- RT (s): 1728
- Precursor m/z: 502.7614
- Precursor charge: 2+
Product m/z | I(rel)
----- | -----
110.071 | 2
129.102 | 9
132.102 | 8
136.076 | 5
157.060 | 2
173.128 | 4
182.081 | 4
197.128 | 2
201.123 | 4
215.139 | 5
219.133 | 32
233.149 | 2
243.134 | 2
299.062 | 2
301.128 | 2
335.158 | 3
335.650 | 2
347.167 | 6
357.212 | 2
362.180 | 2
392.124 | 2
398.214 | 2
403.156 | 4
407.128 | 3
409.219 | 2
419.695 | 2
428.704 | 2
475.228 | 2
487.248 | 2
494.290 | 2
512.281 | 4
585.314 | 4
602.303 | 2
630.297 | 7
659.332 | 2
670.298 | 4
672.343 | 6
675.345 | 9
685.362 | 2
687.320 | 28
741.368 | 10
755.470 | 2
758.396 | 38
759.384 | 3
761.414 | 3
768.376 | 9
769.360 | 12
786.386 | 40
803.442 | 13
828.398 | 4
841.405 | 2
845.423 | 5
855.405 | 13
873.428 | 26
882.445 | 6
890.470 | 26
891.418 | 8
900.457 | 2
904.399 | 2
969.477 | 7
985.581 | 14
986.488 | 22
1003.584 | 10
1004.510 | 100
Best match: NSKYHGVSL
Reliability: 99%
Modifications: none; Formula: C44H69N13O14; Theoretical neutral mass: 1003.5087 Da; Mass error: -0.4 ppm; Bond coverage: 8 of 8; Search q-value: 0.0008; Measured neutral mass: 1003.508 Da
Fragment annotation:
| m/z | ion |
|---|---|
| 110.07 | imm H |
| 132.10 | y1 |
| 136.08 | imm Y |
| 201.12 | y2-H2O |
| 219.13 | y2 |
| 301.13 | int YH |
| 335.16 | b6-H2O++ |
| 335.65 | b6-NH3++ |
| 357.21 | y4-H2O |
| 428.70 | b8-NH3++ |
| 475.23 | b4-H2O |
| 512.28 | y5 |
| 602.30 | a5 |
| 630.30 | b5 |
| 670.30 | b6-NH3 |
| 675.35 | y6 |
| 687.32 | b6 |
| 758.40 | a7 |
| 768.38 | b7-H2O |
| 769.36 | b7-NH3 |
| 786.39 | b7 |
| 803.44 | y7 |
| 845.42 | a8 |
| 855.41 | b8-H2O |
| 873.43 | b8 |
| 890.47 | y8 |
| 1004.51 | precursor |

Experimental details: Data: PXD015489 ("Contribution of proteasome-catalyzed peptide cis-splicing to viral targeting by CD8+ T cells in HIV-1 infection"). The sample derives from Homo sapiens. Recorded for this sample: strain: C8166; material: T cell line cells; treatment: HIV-1 IIIB infection; extract: HLA class I-bound peptides (W6/32 immunoprecipitation). Which protease was used? None; the peptides were measured undigested. Which instrument? Orbitrap Fusion Lumos.